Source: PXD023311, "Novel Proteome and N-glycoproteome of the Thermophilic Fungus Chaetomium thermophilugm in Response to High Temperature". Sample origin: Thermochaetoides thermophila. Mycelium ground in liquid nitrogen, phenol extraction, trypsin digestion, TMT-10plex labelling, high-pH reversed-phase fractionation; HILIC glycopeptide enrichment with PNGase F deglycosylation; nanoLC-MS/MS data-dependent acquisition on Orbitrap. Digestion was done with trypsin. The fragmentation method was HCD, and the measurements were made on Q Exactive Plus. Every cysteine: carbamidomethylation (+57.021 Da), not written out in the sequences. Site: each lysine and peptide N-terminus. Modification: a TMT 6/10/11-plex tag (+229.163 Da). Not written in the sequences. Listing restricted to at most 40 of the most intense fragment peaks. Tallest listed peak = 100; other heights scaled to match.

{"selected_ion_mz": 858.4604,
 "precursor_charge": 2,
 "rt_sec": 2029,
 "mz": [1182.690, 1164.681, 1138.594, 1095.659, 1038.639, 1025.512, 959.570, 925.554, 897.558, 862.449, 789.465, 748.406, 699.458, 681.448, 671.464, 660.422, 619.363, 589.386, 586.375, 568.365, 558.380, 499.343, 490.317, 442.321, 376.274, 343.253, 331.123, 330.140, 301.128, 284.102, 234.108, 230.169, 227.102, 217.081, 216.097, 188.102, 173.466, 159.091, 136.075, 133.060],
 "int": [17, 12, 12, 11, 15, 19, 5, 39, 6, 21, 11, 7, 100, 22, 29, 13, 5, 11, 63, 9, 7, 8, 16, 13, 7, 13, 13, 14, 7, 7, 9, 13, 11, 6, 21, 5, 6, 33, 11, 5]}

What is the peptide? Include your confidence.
{"LVGSIPELGSWNTN": "99%"}

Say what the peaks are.
y1 (133.060); imm. W (159.091); y2-H2O (216.097); y2-NH3 (217.081); internal-PE (227.102); tag ion (230.169); y2 (234.108); internal-WN (301.128); y3-H2O (330.140); y3-NH3 (331.123); b1 (343.253); b2 (442.321); b3 (499.343); a4 (558.380); b4-H2O (568.365); b4 (586.375); a5 (671.464); b5-H2O (681.448); b5 (699.458); a7 (897.558); b7 (925.554); b8 (1038.639); b9 (1095.659); b10-H2O (1164.681); b10 (1182.690)

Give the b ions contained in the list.
b1, b2, b3, b4, b5, b7, b8, b9 and b10.

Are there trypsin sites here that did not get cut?
None.